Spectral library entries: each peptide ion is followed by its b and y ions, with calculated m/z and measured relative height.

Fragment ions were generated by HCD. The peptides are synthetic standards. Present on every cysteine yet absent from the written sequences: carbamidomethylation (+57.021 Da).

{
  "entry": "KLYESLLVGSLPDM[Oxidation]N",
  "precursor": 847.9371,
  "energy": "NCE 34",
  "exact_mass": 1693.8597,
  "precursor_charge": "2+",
  "ms2": [[133.061, 2, "y1"], [242.186, 1, "b2"], [280.096, 24, "y2"], [395.123, 10, "y3"], [405.250, 3, "b3"], [492.176, 100, "y4"], [534.292, 3, "b4"], [605.260, 8, "y5"], [621.324, 2, "b5"], [734.408, 9, "b6"], [749.313, 2, "y7"], [847.492, 13, "b7"], [946.561, 12, "b8"], [1003.582, 3, "b9"], [1090.614, 5, "b10"], [1203.698, 5, "b11"]]
}

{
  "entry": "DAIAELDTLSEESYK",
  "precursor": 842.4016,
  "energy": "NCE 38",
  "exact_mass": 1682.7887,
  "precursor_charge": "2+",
  "ms2": [[147.113, 25, "y1"], [187.071, 65, "b2"], [300.155, 100, "b3"], [310.176, 27, "y2"], [371.193, 30, "b4"], [397.208, 46, "y3"], [500.235, 14, "b5"], [526.251, 31, "y4"], [613.319, 3, "b6"], [655.293, 17, "y5"], [742.325, 42, "y6"], [855.409, 12, "y7"], [956.457, 17, "y8"], [1071.484, 20, "y9"], [1184.568, 13, "y10"], [1313.611, 8, "y11"], [1384.648, 11, "y12"]]
}

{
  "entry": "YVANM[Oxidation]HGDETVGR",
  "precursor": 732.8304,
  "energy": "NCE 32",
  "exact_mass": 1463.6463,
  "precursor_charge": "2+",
  "ms2": [[175.119, 4, "y1"], [232.140, 8, "y2"], [263.139, 19, "b2"], [331.209, 3, "y3"], [334.176, 5, "b3"], [432.257, 7, "y4"], [435.707, 12, "y8++"], [448.219, 4, "b4"], [509.225, 8, "y9++"], [561.299, 13, "y5"], [566.246, 13, "y10++"], [595.254, 3, "b5"], [601.765, 40, "y11++"], [651.299, 11, "y12++"], [676.326, 6, "y6"], [732.313, 4, "b6"], [733.348, 100, "y7"], [870.406, 36, "y8"], [904.362, 2, "b8"], [1017.442, 7, "y9"], [1033.404, 2, "b9"], [1131.485, 5, "y10"], [1202.522, 9, "y11"]]
}

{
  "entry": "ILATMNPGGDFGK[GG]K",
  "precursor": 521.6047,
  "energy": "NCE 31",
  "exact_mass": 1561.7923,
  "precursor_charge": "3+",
  "ms2": [[147.113, 9, "y1"], [227.175, 40, "b2"], [298.213, 8, "b3"], [354.687, 2, "y5++"], [389.251, 6, "y2"], [399.260, 3, "b4"], [446.272, 19, "y3"], [460.235, 91, "y8++"], [517.257, 12, "y9++"], [582.777, 3, "y10++"], [593.341, 28, "y4"], [633.301, 6, "y11++"], [644.344, 15, "b6"], [668.819, 10, "y12++"], [708.367, 15, "y5"], [725.361, 8, "y13++"], [765.389, 31, "y6"], [822.410, 35, "y7"], [919.463, 100, "y8"], [1033.506, 16, "y9"], [1164.547, 4, "y10"]]
}

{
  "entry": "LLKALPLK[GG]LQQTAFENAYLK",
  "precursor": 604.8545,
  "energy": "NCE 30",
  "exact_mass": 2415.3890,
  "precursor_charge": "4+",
  "ms2": [[147.113, 17, "y1"], [227.175, 14, "b2"], [260.197, 19, "y2"], [270.199, 1, "b5++"], [318.726, 34, "b6++"], [355.270, 6, "b3"], [369.195, 1, "y6++"], [375.268, 6, "b7++"], [411.608, 3, "b10+++"], [423.260, 22, "y3"], [426.307, 31, "b4"], [442.729, 22, "y7++"], [454.294, 15, "b11+++"], [487.977, 6, "b12+++"], [494.297, 16, "y4"], [496.337, 15, "b8++"], [539.392, 93, "b5"], [552.879, 4, "b9++"], [608.340, 52, "y5"], [616.908, 9, "b10++"], [636.444, 11, "b6"], [680.937, 8, "b11++"], [713.372, 6, "y12++"], [731.461, 7, "b12++"], [737.383, 57, "y6"], [749.528, 13, "b7"], [766.980, 9, "b13++"], [834.441, 10, "y13++"], [840.514, 2, "b14++"], [884.451, 100, "y7"], [890.983, 1, "y14++"], [939.510, 4, "y15++"], [955.488, 29, "y8"], [991.666, 5, "b8"], [997.575, 1, "b17++"], [1056.536, 11, "y9"], [1104.750, 2, "b9"], [1184.595, 4, "y10"], [1232.809, 1, "b10"], [1312.653, 2, "y11"]]
}